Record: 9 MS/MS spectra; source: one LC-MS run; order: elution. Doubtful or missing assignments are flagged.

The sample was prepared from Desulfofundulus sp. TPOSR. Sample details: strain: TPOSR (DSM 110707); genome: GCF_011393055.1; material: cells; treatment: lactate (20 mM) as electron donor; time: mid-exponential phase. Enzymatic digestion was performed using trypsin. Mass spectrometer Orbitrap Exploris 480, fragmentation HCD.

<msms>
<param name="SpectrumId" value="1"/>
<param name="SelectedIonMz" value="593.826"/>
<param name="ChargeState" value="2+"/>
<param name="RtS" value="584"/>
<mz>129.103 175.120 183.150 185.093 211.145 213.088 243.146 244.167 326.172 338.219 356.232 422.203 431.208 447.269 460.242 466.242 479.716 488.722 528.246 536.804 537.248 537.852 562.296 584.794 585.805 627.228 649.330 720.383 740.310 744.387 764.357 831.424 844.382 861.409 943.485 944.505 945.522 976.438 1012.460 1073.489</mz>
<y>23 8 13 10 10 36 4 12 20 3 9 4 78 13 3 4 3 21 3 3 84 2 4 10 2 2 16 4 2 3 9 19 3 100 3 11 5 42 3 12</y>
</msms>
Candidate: GGKISNAVSEPK - 90%
Peak assignments: [(129.103, "y1-H2O"), (243.146, "b3"), (244.167, "y2"), (338.219, "b4-H2O"), (356.232, "b4"), (460.242, "y4"), (536.804, "y10^2"), (744.387, "y7"), (831.424, "y8"), (943.485, "b10"), (944.505, "y9")]

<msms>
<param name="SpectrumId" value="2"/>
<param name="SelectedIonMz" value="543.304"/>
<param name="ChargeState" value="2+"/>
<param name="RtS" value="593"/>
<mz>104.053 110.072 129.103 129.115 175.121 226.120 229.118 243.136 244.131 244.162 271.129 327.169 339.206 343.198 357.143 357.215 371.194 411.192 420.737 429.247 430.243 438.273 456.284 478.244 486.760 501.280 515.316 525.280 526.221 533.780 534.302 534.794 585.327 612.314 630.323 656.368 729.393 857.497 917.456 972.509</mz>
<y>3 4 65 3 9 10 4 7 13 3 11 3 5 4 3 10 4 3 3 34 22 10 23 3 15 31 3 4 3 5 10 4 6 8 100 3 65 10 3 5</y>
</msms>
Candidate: LDKVEAPASR - 99%
Peak assignments: [(129.115, "imm. R"), (175.121, "y1"), (229.118, "b2"), (244.131, "internal-DK"), (327.169, "internal-APAS"), (339.206, "b3-H2O"), (343.198, "internal-DKV"), (357.215, "b3"), (420.737, "y8-NH3^2"), (429.247, "y8^2"), (430.243, "y4"), (438.273, "b4-H2O"), (456.284, "b4"), (478.244, "y9-NH3^2"), (486.760, "y9^2"), (501.280, "y5"), (534.302, "precursor-H2O^2"), (534.794, "precursor-NH3^2"), (585.327, "b5"), (612.314, "y6-H2O"), (630.323, "y6"), (656.368, "b6"), (729.393, "y7"), (972.509, "y9")]

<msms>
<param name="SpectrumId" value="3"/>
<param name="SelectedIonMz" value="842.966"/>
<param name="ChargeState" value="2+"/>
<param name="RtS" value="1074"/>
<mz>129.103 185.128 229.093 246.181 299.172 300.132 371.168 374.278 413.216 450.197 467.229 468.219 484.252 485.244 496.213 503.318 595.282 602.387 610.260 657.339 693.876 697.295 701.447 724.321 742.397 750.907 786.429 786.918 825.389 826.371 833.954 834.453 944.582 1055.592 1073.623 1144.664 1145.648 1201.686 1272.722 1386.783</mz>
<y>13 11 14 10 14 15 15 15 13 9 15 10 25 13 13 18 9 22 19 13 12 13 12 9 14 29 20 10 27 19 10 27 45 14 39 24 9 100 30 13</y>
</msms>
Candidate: IANNAGAEGSVVVEKVK - 99%
Peak assignments: [(129.103, "y1-H2O"), (185.128, "b2"), (229.093, "internal-NN"), (246.181, "y2"), (299.172, "b3"), (300.132, "internal-ANN"), (371.168, "internal-ANNA"), (374.278, "y3"), (413.216, "b4"), (467.229, "b5-NH3"), (484.252, "b5"), (503.318, "y4"), (595.282, "b7-NH3"), (602.387, "y5"), (693.876, "y14^2"), (701.447, "y6"), (724.321, "b8-NH3"), (742.397, "y15-NH3^2"), (750.907, "y15^2"), (786.429, "y16^2"), (833.954, "precursor-H2O^2"), (834.453, "precursor-NH3^2"), (944.582, "y9"), (1073.623, "y10"), (1144.664, "y11"), (1201.686, "y12"), (1272.722, "y13"), (1386.783, "y14")]

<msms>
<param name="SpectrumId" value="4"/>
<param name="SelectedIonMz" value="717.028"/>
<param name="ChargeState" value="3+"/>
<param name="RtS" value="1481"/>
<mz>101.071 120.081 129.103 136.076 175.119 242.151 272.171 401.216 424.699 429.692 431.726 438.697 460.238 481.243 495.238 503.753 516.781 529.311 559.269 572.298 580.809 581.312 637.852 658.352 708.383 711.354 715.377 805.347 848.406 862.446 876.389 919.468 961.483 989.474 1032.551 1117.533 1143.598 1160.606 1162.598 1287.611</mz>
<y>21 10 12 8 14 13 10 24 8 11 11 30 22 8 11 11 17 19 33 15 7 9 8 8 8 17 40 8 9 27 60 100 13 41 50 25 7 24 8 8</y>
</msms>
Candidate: PERDGYSAIQLGFGEKPER - 99%
Peak assignments: [(101.071, "imm. Q"), (120.081, "imm. F"), (136.076, "imm. Y"), (175.119, "y1"), (242.151, "internal-IQ"), (401.216, "y3"), (429.692, "b8-H2O^2"), (431.726, "y7^2"), (438.697, "b8^2"), (460.238, "y8^2"), (495.238, "b9^2"), (516.781, "y9^2"), (529.311, "y4"), (559.269, "b10^2"), (572.298, "y10-NH3^2"), (580.809, "y10^2"), (581.312, "y10^2 M+1"), (658.352, "y5"), (711.354, "precursor-NH3^3"), (715.377, "y6"), (805.347, "b7"), (862.446, "y7"), (876.389, "b8"), (919.468, "y8"), (961.483, "a9"), (989.474, "b9"), (1032.551, "y9"), (1117.533, "b10"), (1160.606, "y10")]

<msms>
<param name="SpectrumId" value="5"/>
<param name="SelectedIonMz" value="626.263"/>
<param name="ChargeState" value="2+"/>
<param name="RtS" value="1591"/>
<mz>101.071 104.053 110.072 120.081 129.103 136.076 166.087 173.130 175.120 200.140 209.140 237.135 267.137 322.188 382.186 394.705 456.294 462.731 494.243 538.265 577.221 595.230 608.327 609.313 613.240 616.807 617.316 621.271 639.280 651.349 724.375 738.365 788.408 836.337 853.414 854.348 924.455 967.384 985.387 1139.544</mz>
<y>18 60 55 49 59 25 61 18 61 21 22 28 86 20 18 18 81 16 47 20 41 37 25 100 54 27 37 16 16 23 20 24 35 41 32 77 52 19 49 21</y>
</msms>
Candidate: EHGGMTPSGMTF - 90%
Peak assignments: [(104.053, "imm. M"), (110.072, "imm. H"), (120.081, "imm. F"), (166.087, "y1"), (267.137, "y2"), (595.230, "b6-H2O"), (613.240, "b6"), (621.271, "y6-H2O"), (639.280, "y6"), (836.337, "b9-H2O"), (854.348, "b9"), (967.384, "b10-H2O"), (985.387, "b10")]

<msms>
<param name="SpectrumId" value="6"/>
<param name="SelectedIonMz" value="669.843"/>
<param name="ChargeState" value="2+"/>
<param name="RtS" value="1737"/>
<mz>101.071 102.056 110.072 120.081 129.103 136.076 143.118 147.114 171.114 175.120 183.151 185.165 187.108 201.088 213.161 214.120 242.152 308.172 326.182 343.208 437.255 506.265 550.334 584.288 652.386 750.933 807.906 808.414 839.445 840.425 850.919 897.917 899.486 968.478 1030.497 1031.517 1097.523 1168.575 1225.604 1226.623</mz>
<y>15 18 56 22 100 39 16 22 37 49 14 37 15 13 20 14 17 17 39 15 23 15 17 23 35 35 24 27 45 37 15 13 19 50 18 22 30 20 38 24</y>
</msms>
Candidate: LGAEESW[Oxidation]IVYR - 75%
Peak assignments: [(102.056, "imm. E"), (136.076, "imm. Y"), (143.118, "a2"), (171.114, "b2"), (175.120, "y1"), (242.152, "b3"), (437.255, "y3"), (550.334, "y4"), (839.445, "y6"), (968.478, "y7"), (1097.523, "y8"), (1168.575, "y9"), (1225.604, "y10")]

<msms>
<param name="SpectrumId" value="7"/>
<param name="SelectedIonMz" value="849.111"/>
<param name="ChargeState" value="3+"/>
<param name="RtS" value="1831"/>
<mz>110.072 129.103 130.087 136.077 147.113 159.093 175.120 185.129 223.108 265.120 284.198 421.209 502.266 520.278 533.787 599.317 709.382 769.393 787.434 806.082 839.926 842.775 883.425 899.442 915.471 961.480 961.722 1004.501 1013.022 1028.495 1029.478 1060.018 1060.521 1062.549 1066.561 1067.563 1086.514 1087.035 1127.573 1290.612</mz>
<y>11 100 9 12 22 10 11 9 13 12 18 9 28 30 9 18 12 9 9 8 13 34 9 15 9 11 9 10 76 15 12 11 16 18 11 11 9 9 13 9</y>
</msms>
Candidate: IALKLDKMGFHYVEGGWPGSNPK picked at isotope +1 - 90%
Peak assignments: [(110.072, "imm. H"), (129.103, "y1-H2O"), (130.087, "y1-NH3"), (136.077, "imm. Y"), (147.113, "y1"), (159.093, "imm. W"), (185.129, "b2"), (502.266, "y5"), (599.317, "y6"), (709.382, "b12^2"), (842.775, "precursor-H2O^3"), (899.442, "y9"), (1013.022, "b18-H2O^2"), (1028.495, "y10"), (1060.018, "y19^2"), (1060.521, "y19^2 M+1"), (1290.612, "y12")]

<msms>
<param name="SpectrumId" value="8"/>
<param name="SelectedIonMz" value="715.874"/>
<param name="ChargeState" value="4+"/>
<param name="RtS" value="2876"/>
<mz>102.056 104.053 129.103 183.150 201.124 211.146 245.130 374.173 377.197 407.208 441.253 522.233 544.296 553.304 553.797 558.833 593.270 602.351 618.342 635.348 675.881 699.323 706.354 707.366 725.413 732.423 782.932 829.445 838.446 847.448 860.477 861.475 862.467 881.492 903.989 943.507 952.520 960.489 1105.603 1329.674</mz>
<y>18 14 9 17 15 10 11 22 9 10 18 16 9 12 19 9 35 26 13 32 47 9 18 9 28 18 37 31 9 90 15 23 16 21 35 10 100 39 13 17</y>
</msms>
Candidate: IGIETEGKDDITLAKEVAEAALADYS[Dehydrated]R - 30% or IGIETEGKDDITLAKEVAEAALAD[Dehydrated]YSR - 5%
The fragments leave the site open.
Peak assignments (top candidate): [(102.056, "imm. E"), (407.208, "y3"), (522.233, "y4"), (593.270, "y5"), (706.354, "y6")]

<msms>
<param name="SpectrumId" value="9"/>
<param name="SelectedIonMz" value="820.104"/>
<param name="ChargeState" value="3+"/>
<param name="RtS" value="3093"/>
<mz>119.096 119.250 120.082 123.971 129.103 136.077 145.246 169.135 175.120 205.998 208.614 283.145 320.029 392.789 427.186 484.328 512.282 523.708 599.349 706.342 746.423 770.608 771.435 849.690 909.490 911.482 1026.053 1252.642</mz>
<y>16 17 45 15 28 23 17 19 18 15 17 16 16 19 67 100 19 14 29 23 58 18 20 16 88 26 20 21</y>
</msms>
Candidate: LVNN[Deamidated]LLDAGVPVDDIYFDPLVR - 45% or LVN[Deamidated]NLLDAGVPVDDIYFDPLVR - 40%
Peak assignments (top candidate): [(120.082, "imm. F"), (136.077, "imm. Y"), (175.120, "y1"), (427.186, "internal-PVDD"), (484.328, "y4"), (599.349, "y5"), (746.423, "y6"), (909.490, "y7"), (911.482, "b9"), (1252.642, "y10")]